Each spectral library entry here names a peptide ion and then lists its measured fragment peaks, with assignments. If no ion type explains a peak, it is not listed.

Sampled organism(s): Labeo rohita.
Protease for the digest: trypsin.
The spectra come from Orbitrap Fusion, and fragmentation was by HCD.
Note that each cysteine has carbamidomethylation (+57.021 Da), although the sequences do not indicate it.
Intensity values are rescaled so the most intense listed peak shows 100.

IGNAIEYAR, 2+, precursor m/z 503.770
136.074 14 imm(Y)
143.116 22 a_2+
158.091 17 y_1-NH3+
171.111 19 b_2+
172.070 7 internal GN
175.117 31 y_1+
186.086 9 internal NA
207.110 11 internal YA-CO
235.105 6 internal YA
243.107 9 internal GNA
246.153 6 y_2+
285.153 26 b_3+
328.194 8 a_4+
356.189 16 b_4+
409.217 21 y_3+
538.258 65 y_4+
633.331 6 y_5-H2O+
651.341 65 y_5+
722.378 47 y_6+
836.419 39 y_7+
876.416 27 y_8-NH3+
893.440 100 y_8+
Confidence: 99%

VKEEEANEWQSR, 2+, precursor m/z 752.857
102.054 2 imm(E)
159.091 4 imm(W)
175.117 9 y_1+
211.143 8 b_2-NH3+
228.169 25 b_2+
262.149 8 y_2+
339.200 8 b_3-H2O+
357.210 15 b_3+
390.207 12 y_3+
576.287 12 y_4+
615.290 7 b_5+
703.316 61 y_11++
705.324 12 y_5+
743.836 16 precursor-H2O++
819.366 25 y_6+
890.401 40 y_7+
1019.443 41 y_8+
1148.485 40 y_9+
1260.508 9 y_10-NH3+
1277.526 100 y_10+
Confidence: 99%

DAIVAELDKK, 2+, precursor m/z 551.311
129.101 28 y_1-H2O+
130.085 10 y_1-NH3+
147.112 18 y_1+
159.075 25 a_2+
169.060 7 b_2-H2O+
187.070 33 b_2+
272.159 9 a_3+
275.206 29 y_2+
300.154 58 b_3+
390.233 7 y_3+
399.221 7 b_4+
401.736 6 y_7++
429.195 6 internal AELD
458.276 12 y_8++
632.357 17 y_5+
703.394 88 y_6+
802.461 100 y_7+
915.545 18 y_8+
Confidence: 99%

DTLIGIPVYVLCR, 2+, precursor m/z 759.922
136.074 2 imm(Y)
169.132 4 internal PV-CO
175.117 4 y_1+
187.143 2 internal TL-CO
189.085 3 a_2+
197.126 3 internal PV
199.070 6 b_2-H2O+
199.179 4 internal LI-CO
215.137 4 internal TL
217.080 9 b_2+
227.174 2 internal LI
284.194 4 internal LIG
312.153 33 b_3-H2O+
318.117 2 y_2-NH3+
330.163 16 b_3+
335.149 2 y_2+
360.188 2 internal PVY
443.251 4 b_4+
448.232 2 y_3+
453.743 4 y_7++
472.269 4 a_5+
482.257 10 b_5-H2O+
500.267 15 b_5+
595.338 2 y_10++
613.349 3 b_6+
710.357 5 y_5+
889.453 4 y_7-NH3+
906.477 100 y_7+
1019.554 6 y_8+
1076.579 46 y_9+
1189.654 6 y_10+
Confidence: 99%